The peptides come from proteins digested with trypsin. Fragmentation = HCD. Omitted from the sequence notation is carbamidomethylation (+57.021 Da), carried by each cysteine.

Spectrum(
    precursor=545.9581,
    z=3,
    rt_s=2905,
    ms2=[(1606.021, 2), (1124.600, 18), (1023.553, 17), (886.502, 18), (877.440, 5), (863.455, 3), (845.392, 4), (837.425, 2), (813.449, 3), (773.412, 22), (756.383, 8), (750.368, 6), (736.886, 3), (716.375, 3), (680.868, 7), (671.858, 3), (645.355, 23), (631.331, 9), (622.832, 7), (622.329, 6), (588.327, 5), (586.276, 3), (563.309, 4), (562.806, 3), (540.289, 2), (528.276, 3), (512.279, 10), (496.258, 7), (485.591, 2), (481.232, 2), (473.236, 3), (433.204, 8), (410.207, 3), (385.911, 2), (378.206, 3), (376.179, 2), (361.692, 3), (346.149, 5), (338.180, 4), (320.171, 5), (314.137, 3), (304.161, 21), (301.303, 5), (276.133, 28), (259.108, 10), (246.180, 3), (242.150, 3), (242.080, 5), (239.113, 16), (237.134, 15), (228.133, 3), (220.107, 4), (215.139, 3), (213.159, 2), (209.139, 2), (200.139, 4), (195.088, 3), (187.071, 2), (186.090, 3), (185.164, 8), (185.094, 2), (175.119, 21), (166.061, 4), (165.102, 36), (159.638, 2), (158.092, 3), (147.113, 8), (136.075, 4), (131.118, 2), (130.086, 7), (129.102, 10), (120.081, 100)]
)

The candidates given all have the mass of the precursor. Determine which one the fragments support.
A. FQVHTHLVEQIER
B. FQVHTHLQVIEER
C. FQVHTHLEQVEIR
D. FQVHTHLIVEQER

Which one? B, FQVHTHLQVIEER.

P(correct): 99%
Fragment annotation:
y1+ +R	175.119
y2+ +E	304.161
y3+ +E	433.204
y5+ +VI	645.355
y6+ +Q	773.412
y7+ +L	886.502
y8+ +H	1023.553
y8++	512.279
y9+ +T	1124.600
y9++	562.806
y10++ +H	631.331
y11++ +V	680.868
b2+ +FQ	276.133
b6+	750.368
b7+ +L	863.455
b8++ +Q	496.258
y1-NH3+	158.092
y4-H2O+	528.276
y6-NH3+	756.383
y6-H2O++	378.206
y10-H2O++	622.329
y11-H2O++	671.858
b2-NH3+	259.108
int. VI-CO	185.164
int. QV-CO	200.139
int. VH-CO	209.139
int. VI	213.159
int. QV	228.133
int. VH	237.134
int. HT	239.113
int. LQ	242.150
int. VHT-H2O	320.171
int. VHT	338.180
Imm-F	120.081
y9++ iso1	563.309
y10-H2O++ iso1	622.832